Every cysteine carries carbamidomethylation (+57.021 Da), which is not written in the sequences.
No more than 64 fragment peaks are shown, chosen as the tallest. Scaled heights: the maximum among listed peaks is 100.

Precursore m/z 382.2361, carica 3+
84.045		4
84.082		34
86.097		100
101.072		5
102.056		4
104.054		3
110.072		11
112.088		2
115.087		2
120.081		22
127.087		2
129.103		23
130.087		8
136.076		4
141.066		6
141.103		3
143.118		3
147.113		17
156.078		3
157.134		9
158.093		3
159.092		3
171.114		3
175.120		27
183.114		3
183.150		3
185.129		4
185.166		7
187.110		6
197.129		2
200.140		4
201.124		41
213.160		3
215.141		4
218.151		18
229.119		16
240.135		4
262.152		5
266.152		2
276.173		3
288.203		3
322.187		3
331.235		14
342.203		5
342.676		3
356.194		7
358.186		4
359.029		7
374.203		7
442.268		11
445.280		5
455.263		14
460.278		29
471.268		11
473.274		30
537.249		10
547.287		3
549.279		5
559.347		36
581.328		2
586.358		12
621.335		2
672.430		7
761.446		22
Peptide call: KSASVLVELAK
Probability correct: 99%
Modifications: none
Molecular formula: C51H93N13O16
Calculated monoisotopic mass: 1143.6863 Da
Precursor error: +0.1 ppm
Explained intensity: 70%
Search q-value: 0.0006
Residues whose order the peaks leave open: K1-S4
Marked peaks:
- 84.045: immonium E-H2O
- 84.082: immonium K-NH3
- 86.097: immonium L/I
- 102.056: immonium E
- 129.103: y1-H2O
- 130.087: y1-NH3
- 147.113: y1
- 157.134: internal LA-CO
- 185.129: internal LA
- 185.166: internal VL-CO
- 187.110: internal SV
- 200.140: y2-H2O
- 201.124: y2-NH3
- 213.160: internal VL
- 218.151: y2
- 229.119: internal VE
- 331.235: y3
- 342.203: internal LVE
- 356.194: b4-H2O
- 374.203: b4
- 442.268: y4-H2O
- 445.280: a5
- 455.263: b5-H2O
- 460.278: y4
- 473.274: b5
- 559.347: y5
- 586.358: b6
- 672.430: y6

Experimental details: Species: Enterobacter cloacae. The sample: strain: ATCC 23355; material: cell lysate; extract: streptavidin enrichment of click-labelled proteins. Digestion protease: trypsin. Acquisition instrument: Q Exactive Plus. The software merged each recognised isotope cluster into one peak at charge 1.